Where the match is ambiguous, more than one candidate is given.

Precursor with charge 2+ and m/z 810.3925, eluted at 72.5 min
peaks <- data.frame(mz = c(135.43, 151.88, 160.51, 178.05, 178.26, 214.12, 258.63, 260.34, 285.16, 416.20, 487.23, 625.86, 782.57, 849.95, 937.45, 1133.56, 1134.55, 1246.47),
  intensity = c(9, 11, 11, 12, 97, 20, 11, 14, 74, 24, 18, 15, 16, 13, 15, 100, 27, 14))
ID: [Carbamyl]-VAAMAPVTAEGFQER (prob. 40%); anything else (prob. 60%)
Observed mass: 1618.770 Da
Peak annotations: 214.12 -> b2+, 285.16 -> b3+, 416.20 -> b4+, 487.23 -> b5+, 937.45 -> y8+, 1133.56 -> y10+

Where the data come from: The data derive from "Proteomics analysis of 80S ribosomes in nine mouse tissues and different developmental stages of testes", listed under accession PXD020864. The sample analysed here came from Mus musculus. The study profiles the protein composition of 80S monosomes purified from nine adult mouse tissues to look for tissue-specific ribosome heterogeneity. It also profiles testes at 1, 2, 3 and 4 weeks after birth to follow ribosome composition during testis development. Sample details: material: testis; time: adult; extract: 80S ribosome (monosome) proteins. The peptides come from proteins digested with trypsin. Run on Orbitrap Fusion Lumos, fragmented with HCD.